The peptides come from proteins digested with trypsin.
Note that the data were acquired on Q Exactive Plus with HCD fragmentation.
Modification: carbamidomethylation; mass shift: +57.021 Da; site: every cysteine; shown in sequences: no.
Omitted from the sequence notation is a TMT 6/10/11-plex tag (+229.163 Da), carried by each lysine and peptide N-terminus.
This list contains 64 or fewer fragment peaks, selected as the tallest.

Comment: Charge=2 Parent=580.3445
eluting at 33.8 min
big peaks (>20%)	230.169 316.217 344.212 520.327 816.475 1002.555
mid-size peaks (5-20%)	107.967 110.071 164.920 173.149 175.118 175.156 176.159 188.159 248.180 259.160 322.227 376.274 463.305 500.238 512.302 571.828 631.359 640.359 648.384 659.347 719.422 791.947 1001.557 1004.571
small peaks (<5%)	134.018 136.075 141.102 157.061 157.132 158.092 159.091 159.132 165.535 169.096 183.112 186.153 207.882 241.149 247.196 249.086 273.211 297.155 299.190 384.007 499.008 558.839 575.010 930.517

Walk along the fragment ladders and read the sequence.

At charge 2+, a precursor m/z of 580.3445 gives a neutral mass of 1158.674 Da.

Stepping through the y ions from the C-terminus, beginning from water plus a proton (19.018):
y1 376.274: +357.256 = K(+229.16)
y2 463.305: +87.031 = S
y3 520.327: +57.022 = G
y4 648.384: +128.057 = Q
y5 719.422: +71.038 = A
y6 816.475: +97.053 = P
Intact peptide (MH+) less the final y ion: 343.21 = N with the terminal +229.16

Reading from the N-terminal end, the b series starts at a proton (1.007):
b1 344.212: +343.205 = N with the terminal +229.16
b3 512.302: +168.090 = possibly A + P
b4 640.359: +128.057 = Q
Between the last b ion and the whole peptide (MH+ - H2O): 501.31 = a stretch of undetermined residues

Result: NPAQGSK, 1158.676 Da (calculated).

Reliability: high, 99%
Identified fragments: 141.102 is int. PA-CO, 169.096 is int. PA, 230.169 is intact tag, 297.155 is int. PAQ, 316.217 is a1, 344.212 is b1, 376.274 is y1, 463.305 is y2, 512.302 is b3, 520.327 is y3, 571.828 is precursor-NH3 2+, 631.359 is y4-NH3, 640.359 is b4, 648.384 is y4, 719.422 is y5, 816.475 is y6